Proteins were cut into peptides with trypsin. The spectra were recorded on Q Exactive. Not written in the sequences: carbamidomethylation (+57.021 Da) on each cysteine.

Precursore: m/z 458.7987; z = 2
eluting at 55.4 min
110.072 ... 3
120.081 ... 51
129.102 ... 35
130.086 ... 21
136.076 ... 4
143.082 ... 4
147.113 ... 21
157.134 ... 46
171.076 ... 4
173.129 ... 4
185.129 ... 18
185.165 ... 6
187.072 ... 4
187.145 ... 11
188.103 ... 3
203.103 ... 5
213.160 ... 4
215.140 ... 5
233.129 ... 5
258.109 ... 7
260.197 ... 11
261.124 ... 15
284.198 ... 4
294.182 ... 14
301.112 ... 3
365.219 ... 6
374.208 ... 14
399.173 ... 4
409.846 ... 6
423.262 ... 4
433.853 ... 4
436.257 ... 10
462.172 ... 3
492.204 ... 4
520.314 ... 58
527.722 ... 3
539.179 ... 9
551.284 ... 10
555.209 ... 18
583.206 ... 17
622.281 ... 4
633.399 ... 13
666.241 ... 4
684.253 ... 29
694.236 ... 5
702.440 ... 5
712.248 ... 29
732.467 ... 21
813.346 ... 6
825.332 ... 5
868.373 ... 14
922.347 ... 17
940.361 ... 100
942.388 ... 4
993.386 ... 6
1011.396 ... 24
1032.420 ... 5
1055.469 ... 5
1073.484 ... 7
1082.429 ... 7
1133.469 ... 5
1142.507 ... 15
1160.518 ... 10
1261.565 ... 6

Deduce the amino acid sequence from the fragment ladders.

The precursor m/z of 458.7987 at charge 2+ translates to a neutral mass of 915.583 Da.

y series, C-terminal end first, starting from the mass of water plus a proton (19.018):
y1 147.113: +128.095 = K
y2 260.197: +113.084 = L/I
y3 423.262: +163.065 = Y
y4 520.314: +97.052 = P
y5 633.399: +113.085 = L/I
y6 732.467: +99.068 = V
MH+ exceeds the last y ion by 184.12, corresponding to a gap that fits A + L/I (order open)

b ladder from the N-terminus, baseline proton = 1.007:
b2 185.129: +184.122 = a gap that fits A + L/I (order open)
b3 284.198: +99.069 = V

These singly charged ions give only part of the sequence: [184.122]VLPYLK. Each L may be isoleucine.

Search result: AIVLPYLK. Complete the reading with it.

AI accounts for the 184.122 gap (calc. 184.121).
The whole peptide comes to 915.579 Da, against 915.583 measured.

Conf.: very high, 99%
Peak annotations: 147.11 is y1 | 260.20 is y2 | 423.26 is y3 | 520.31 is y4 | 633.40 is y5 | 732.47 is y6 | 185.13 is b2 | 284.20 is b3 | 129.10 is y1-H2O | 130.09 is y1-NH3 | 157.13 is a2 | 374.21 is int LPY | 136.08 is Imm-Y